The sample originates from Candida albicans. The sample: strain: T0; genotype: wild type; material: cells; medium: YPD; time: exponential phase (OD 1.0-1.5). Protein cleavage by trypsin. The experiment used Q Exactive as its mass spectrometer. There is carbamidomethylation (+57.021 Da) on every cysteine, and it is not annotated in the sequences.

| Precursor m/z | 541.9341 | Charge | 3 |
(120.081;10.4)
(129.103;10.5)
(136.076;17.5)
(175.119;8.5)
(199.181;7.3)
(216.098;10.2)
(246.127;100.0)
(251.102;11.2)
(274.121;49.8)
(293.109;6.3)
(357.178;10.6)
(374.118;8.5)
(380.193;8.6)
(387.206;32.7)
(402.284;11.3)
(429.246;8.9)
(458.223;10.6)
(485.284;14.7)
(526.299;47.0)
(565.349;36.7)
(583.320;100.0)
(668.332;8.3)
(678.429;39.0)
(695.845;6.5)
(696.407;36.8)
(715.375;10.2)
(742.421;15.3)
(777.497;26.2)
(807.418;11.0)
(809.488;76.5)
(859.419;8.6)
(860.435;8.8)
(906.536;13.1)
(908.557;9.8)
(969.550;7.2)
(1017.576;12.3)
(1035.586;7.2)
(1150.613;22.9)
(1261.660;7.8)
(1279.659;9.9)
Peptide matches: {"TNEEDEEVLYKVR": 0.99}
Chemical formula: C69H110N18O27; Intensity explained: 27%; Cleavages seen: 10 of 12; From protein: Ran GTPase-binding protein (YRB1, A0A1D8PRQ3); Residues: 89-101; Precursor neutral mass: 1622.780 Da
Labelled peaks: 678.43: y5, 565.35: y4, 777.50: y6, 1150.61: y9, 136.08: imm(Y), 906.54: y7, 1017.58: y8-18, 402.28: y3, 216.10: b2, 1279.66: y10, 374.12: int(EED), 175.12: y1, 1035.59: y8, 695.85: y11-18^2+